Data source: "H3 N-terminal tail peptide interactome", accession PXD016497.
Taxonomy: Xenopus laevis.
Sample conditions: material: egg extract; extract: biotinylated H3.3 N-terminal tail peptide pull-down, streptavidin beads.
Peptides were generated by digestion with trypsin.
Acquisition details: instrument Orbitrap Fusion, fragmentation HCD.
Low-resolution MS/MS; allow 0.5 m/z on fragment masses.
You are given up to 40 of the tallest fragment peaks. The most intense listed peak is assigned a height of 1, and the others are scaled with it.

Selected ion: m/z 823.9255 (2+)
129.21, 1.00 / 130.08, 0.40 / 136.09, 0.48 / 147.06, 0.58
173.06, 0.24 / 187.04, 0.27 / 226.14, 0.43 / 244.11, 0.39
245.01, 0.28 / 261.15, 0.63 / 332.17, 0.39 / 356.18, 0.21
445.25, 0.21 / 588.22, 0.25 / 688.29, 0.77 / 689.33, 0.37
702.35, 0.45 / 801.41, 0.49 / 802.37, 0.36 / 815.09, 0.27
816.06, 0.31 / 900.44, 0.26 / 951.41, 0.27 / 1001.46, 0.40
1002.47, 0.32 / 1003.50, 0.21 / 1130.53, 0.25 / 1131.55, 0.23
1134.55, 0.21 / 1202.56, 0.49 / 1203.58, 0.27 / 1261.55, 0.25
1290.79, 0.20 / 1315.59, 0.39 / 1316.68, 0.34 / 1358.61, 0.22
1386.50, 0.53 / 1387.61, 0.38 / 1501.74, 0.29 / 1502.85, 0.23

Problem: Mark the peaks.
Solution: y1 +K at 147.06, y2 +N at 261.15, y3 +A at 332.17, y4 +L at 445.25, y12²⁺ at 702.35, b2 +ED at 245.01, b5 +LTE at 588.22, b10 at 1202.56, b11 +L at 1315.59, b12 +A at 1386.50, y2-NH3 at 244.11, a12 at 1358.61, precursor-H2O²⁺ at 815.09, b10 iso1 at 1203.58, b11 iso1 at 1316.68, b12 iso1 at 1387.61

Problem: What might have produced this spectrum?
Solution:
1. EDLTEVRDMLLANK	secure